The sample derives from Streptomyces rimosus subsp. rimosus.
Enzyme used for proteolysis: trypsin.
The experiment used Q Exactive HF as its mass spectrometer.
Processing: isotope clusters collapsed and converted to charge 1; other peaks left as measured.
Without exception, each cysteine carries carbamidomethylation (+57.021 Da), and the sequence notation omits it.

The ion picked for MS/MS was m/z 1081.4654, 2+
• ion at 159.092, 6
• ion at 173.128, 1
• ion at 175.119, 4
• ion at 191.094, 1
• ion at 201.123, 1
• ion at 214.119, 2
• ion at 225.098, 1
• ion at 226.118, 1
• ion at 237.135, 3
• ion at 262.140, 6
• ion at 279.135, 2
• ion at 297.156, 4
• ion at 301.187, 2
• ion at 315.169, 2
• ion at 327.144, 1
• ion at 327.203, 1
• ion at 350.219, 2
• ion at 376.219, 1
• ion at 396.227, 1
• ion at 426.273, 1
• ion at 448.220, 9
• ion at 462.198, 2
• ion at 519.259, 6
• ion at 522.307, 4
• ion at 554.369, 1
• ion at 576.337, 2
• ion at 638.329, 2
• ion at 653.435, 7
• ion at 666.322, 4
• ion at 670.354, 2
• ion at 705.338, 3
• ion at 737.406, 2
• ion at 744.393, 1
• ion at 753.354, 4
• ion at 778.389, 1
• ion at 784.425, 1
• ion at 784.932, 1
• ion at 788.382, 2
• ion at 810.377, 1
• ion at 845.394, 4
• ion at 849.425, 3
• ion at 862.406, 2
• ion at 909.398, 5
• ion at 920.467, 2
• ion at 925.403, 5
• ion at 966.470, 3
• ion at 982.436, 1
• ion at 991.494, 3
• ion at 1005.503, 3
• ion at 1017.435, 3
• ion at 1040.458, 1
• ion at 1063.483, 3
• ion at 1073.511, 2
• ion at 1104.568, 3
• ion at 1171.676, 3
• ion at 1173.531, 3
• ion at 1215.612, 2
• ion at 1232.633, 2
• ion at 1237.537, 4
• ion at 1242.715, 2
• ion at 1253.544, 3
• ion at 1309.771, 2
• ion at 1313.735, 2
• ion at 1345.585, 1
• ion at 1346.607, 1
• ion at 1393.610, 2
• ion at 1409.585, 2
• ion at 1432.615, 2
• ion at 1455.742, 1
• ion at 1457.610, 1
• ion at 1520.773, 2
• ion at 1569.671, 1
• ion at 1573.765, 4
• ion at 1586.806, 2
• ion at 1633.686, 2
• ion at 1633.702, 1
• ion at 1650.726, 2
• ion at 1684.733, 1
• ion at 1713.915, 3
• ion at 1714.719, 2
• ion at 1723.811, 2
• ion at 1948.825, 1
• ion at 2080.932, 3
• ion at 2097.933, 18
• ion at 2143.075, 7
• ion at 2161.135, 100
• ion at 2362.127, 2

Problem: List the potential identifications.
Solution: AAATVDHSGDGVGDGM(+15.99)WAWDK [near certain, 99%]

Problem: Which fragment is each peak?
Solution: 262.140 -> y2+ +DK | 448.220 -> y3+ +W | 519.259 -> y4+ +A | 705.338 -> y5+ +W | 909.398 -> y7+ +GM(+15.99) | 1237.537 -> y11+ | 1409.585 -> y13+ +GD | 1633.686 -> y15+ +HS | 1948.825 -> y18+ +TVD | 214.119 -> b3+ +AAA | 315.169 -> b4+ +T | 666.322 -> b7+ +VDH | 753.354 -> b8+ +S | 810.377 -> b9+ +G | 925.403 -> b10+ +D | 982.436 -> b11+ +G | 1253.544 -> b14+ +VGD | 1457.610 -> b16+ +GM(+15.99) | 1714.719 -> b18+ +WA | 845.394 -> y7-CH4SO+ | 1173.531 -> y11-CH4SO+ | 1345.585 -> y13-CH4SO+ | 1432.615 -> y14-CH4SO+ | 1569.671 -> y15-CH4SO+ | 297.156 -> b4-H2O+ | 396.227 -> b5-H2O+ | 1063.483 -> b12-H2O+ | 1393.610 -> b16-CH4SO+ | 1650.726 -> b18-CH4SO+ | 638.329 -> a7+ | 159.092 -> immonium W

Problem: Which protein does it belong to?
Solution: FG-GAP repeat protein (SRIMR7_08830, A0ABY3YWD1), residues 117 to 137.

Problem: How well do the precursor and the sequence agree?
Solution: Against the calculated m/z of 1081.4658, the error is -0.4 ppm.